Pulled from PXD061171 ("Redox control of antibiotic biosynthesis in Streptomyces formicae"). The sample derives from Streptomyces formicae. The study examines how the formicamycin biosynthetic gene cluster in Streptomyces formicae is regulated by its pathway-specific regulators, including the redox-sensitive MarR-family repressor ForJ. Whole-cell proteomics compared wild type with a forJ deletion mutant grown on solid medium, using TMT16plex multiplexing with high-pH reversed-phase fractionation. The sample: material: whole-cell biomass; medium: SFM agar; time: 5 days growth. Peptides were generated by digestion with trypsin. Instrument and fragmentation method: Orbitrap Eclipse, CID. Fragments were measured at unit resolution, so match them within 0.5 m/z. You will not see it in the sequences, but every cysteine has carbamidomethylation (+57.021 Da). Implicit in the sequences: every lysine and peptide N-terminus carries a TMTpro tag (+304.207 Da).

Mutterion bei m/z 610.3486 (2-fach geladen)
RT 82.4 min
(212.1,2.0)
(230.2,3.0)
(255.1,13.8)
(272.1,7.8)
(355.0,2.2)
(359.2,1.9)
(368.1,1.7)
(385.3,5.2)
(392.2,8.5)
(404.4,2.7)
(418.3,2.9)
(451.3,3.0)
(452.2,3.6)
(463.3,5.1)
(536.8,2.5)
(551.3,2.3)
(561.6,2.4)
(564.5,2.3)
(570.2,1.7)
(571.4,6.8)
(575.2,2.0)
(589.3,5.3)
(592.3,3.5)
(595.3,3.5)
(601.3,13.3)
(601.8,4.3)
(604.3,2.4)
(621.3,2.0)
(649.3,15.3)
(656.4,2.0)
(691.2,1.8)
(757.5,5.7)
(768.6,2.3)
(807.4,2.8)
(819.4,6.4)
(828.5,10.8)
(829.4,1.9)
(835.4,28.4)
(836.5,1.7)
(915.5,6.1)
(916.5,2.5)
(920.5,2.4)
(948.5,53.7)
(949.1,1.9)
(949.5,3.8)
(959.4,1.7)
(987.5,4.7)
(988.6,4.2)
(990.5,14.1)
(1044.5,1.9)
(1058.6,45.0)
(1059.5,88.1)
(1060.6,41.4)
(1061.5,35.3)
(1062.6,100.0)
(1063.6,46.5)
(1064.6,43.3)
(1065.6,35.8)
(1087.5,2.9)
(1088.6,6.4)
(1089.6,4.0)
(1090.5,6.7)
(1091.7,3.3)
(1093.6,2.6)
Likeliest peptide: SAWWLPR, probability 0.99
Mods: only the fixed ones; Formula: C53[13C]7H87N13[15N]2O12; Calculated mass: 1218.6834 Da; Precursor mass error: -0.6 ppm; Protein: Putative drug exporters of the RND superfamily (KY5_0283c, A0A291Q0P6); Residues: 694-700; Taxon: Streptomyces formicae; Observed mass: 1218.683 Da
Fragment matches:
y2-17: 255.1
y2: 272.1
y3: 385.3
b1: 392.2
b2: 463.3
y4: 571.4
precursor-18^2+: 601.3
b3: 649.3
y5: 757.5
a4: 807.4
y6: 828.5
y6 isotope: 829.4
b4: 835.4
b4 isotope: 836.5
a5: 920.5
b5: 948.5